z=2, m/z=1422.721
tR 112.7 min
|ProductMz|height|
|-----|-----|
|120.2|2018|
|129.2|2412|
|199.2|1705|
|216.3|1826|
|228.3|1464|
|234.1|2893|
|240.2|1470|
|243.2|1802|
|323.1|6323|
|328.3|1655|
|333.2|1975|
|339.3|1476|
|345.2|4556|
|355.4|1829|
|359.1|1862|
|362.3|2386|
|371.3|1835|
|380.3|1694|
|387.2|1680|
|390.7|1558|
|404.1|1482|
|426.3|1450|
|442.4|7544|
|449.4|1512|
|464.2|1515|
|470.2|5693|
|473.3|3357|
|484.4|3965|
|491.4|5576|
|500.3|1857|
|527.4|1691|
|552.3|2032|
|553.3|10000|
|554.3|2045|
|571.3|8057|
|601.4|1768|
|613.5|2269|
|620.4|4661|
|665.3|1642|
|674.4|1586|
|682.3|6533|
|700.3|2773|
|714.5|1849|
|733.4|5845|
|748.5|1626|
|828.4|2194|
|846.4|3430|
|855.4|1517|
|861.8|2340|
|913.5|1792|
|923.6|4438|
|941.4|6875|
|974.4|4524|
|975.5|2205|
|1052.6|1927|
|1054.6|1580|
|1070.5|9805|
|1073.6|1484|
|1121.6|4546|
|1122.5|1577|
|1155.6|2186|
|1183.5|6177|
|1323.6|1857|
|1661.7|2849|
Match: (-17.03)-QPNFTEKLELPQLSDFGALLEEQSK
Confidence: 99%
Mods: cyclisation to pyroglutamate on the N-terminus
Molecular formula: C128H198N30O43
Calculated monoisotopic mass: 2843.4229 Da
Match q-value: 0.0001
Precursor neutral mass: 2843.427 Da
Order not shown by the fragments: Q1-N3, K7-L8, P11-L13, S14-D15, G17-A18, S24-K25
Peak assignments: {"120.2": "imm(F)", "234.1": "y2", "323.1": "b3", "345.2": "y3-NH3", "362.3": "y3", "470.2": "b4", "473.3": "y4-H2O", "491.4": "y4", "553.3": "b5-H2O", "571.3": "b5", "620.4": "y5", "682.3": "b6-H2O", "700.3": "b6", "733.4": "y6", "828.4": "b7 or y7-H2O", "846.4": "y7", "913.5": "a8", "941.4": "b8", "974.4": "y9", "975.5": "y9 iso1", "1052.6": "b9-H2O", "1070.5": "b9", "1073.6": "y19²⁺", "1121.6": "y10", "1122.5": "y10 iso1", "1155.6": "a10", "1183.5": "b10", "1323.6": "y12", "1661.7": "y15"}

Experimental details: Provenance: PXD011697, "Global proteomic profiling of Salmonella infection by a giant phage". In terms of species, the sample is from Salmonella phage SPN3US. The sample: material: cells; medium: M9CA medium with glucose. The enzyme used for digestion was trypsin. Recorded on Orbitrap Fusion Lumos. The fragment scans are low resolution (about ±0.5 m/z).